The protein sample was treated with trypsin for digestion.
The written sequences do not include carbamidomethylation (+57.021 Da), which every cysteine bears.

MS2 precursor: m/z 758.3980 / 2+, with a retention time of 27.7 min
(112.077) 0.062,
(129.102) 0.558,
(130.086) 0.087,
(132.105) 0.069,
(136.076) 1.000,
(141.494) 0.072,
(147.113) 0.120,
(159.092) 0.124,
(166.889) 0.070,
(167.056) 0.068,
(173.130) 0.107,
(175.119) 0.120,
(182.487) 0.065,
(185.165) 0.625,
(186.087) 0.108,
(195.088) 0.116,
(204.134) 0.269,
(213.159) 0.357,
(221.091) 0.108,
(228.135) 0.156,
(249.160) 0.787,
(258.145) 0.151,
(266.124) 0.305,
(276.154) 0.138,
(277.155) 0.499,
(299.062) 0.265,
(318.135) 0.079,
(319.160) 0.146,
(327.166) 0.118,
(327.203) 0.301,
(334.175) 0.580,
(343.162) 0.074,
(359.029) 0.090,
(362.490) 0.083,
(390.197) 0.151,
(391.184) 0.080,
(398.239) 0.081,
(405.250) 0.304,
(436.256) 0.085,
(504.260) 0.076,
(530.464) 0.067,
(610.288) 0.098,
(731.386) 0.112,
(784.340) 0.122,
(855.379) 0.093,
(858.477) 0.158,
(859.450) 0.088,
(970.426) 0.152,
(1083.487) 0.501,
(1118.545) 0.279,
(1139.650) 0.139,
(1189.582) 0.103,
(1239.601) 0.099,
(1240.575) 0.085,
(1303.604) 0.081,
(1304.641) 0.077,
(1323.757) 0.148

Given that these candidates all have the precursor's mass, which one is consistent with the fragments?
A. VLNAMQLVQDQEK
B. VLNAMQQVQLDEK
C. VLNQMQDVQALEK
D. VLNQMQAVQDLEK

B fits best.

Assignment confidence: 99%
Peak annotations: y_1+ 147.113 | y_2+ 276.154 | y_3+ 391.184 | y_4+ 504.260 | y_6+ 731.386 | y_7+ 859.450 | y_9+ 1118.545 | y_10+ 1189.582 | b_2+ 213.159 | b_3+ 327.203 | b_4+ 398.239 | y_1-H2O+ 129.102 | y_1-NH3+ 130.086 | y_2-H2O+ 258.145 | a_2+ 185.165